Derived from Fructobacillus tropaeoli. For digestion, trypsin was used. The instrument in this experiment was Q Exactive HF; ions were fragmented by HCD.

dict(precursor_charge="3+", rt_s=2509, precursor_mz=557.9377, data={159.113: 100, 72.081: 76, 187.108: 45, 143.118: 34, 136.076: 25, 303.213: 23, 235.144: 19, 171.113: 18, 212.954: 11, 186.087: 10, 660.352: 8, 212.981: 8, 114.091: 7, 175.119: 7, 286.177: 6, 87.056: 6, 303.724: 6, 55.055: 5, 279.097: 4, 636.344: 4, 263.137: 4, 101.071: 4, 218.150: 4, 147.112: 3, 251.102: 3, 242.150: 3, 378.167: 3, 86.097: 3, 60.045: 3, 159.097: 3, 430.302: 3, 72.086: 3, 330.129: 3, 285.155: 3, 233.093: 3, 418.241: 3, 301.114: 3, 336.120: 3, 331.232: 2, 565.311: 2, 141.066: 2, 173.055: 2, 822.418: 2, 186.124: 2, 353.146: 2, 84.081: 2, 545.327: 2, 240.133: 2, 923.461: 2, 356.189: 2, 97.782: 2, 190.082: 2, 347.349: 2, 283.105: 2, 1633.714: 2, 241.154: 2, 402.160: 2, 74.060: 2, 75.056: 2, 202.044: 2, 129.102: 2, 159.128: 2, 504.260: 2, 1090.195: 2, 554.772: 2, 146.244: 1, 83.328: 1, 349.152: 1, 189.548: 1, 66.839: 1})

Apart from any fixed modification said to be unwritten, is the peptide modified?
No, nothing to report.

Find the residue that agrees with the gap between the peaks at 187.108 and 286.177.
gap=99.069; residue=valine (V); residue mass=99.068

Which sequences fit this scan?
SVVYDGQTGEAFDKR (prob. 0.99)

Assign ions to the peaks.
175.12	y1
303.21	y2
418.24	y3
565.31	y4
636.34	y5
822.42	y7
923.46	y8
554.77	y10++
187.11	b2
286.18	b3
60.05	a1
159.11	a2
173.06	internal-DG
186.09	internal-GQ
235.14	internal-VY-CO
251.10	internal-YD-CO
263.14	internal-VY
279.10	internal-YD
301.11	internal-DGQ
336.12	internal-YDG
378.17	internal-VYD
402.16	internal-DGQT
72.08	imm(V)
74.06	imm(T)
84.08	imm(K-NH3)
101.07	imm(Q)
136.08	imm(Y)

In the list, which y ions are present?
y1, y2, y3, y4, y5, y7, y8 and y10.

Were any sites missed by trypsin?
Count: 1. Location: after K14.